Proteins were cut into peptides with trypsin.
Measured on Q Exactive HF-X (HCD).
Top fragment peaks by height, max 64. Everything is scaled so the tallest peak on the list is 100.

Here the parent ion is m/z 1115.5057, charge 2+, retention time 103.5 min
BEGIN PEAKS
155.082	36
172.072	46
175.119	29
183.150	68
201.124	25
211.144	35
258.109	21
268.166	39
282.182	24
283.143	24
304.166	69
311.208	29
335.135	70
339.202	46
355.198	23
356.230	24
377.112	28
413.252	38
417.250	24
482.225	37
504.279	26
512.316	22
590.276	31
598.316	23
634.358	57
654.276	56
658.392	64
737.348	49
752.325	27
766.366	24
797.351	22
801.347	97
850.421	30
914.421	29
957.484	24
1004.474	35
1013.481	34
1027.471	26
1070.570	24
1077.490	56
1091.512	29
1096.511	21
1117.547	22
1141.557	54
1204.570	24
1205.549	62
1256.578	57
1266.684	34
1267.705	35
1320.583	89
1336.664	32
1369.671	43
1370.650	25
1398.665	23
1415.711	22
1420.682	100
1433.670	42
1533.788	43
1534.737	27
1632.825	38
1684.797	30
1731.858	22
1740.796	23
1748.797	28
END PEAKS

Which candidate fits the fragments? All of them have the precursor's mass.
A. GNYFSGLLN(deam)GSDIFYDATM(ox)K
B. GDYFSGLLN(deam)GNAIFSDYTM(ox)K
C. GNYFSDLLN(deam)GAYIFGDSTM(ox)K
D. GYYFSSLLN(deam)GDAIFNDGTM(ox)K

GNYFSDLLN(deam)GAYIFGDSTM(ox)K, listed as C. Matches among the b and y ions: 4 for A, 2 for B, 12 for C and 0 for D.

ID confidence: 99%
Ions assigned:
  172.072 b2
  335.135 b3
  482.225 y4
  590.276 y6-CH4SO
  654.276 y6
  737.348 y7-CH4SO
  797.351 b7
  801.347 y7
  914.421 y8
  1077.490 y9
  1141.557 y11-CH4SO
  1205.549 y11
  1256.578 y12-CH4SO
  1320.583 y12
  1369.671 y13-CH4SO
  1433.670 y13
  1684.797 y16-CH4SO
  1748.797 b16